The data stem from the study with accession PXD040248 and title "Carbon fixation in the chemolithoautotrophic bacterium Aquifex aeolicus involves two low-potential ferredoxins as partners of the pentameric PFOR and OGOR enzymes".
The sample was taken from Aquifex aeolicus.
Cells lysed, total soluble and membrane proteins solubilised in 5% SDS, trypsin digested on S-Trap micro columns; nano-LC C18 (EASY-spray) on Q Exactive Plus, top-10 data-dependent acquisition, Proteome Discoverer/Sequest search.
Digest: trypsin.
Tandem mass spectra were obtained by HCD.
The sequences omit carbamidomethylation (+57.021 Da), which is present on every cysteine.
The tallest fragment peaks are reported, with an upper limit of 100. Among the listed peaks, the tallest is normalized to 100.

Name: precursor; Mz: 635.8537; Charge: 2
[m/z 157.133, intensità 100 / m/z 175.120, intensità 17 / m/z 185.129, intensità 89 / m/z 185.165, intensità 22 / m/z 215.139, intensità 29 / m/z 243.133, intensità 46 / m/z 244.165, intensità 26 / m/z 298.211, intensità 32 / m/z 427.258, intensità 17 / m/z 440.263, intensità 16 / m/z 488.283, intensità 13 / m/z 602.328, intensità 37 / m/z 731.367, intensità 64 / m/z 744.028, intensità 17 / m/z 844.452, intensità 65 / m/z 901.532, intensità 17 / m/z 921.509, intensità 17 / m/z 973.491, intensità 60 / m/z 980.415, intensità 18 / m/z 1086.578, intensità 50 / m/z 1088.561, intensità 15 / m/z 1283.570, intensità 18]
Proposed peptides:
1. AILELENQNVK	99%
Mods: none; Molecular formula: C55H95N15O19; Calculated mass: 1269.6929 Da; Precursor mass error: -0.0 ppm; Explained intensity: 77%; Bond coverage: 6 of 10; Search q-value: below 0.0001; Neutral mass: 1269.693 Da; Stretches of unproven order: A1-I2, Q8-K11
Marked peaks: 488.283 y(4), 602.328 y(5), 731.367 y(6), 844.452 y(7), 973.491 y(8), 1086.578 y(9), 185.129 b(2), 298.211 b(3), 427.258 b(4), 157.133 a(2), 215.139 internal LE-CO, 243.133 internal LE